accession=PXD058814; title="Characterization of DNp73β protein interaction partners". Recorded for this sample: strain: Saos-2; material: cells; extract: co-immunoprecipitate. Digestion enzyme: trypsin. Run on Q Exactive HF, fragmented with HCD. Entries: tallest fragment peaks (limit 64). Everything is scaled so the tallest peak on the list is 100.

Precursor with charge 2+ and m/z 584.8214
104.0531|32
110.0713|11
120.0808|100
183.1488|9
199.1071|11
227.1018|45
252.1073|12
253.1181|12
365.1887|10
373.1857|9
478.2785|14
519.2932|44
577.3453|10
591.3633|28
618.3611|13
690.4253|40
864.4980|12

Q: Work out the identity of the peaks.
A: 253.1181 -> y2 +FS, 252.1073 -> b3 +GGH, 365.1887 -> b4 +L, 478.2785 -> b5 +I, 591.3633 -> b6 +L, 690.4253 -> b7 +V, 199.1071 -> internal PE-CO, 227.1018 -> internal PE, 110.0713 -> imm H, 120.0808 -> imm F

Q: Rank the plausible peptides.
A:
1) GGHLILVPEFS (very strong, 99%)

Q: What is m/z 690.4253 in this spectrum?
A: At m/z 690.4253: b7, corresponding to the first 7 residues (GGHLILV), charge 1+.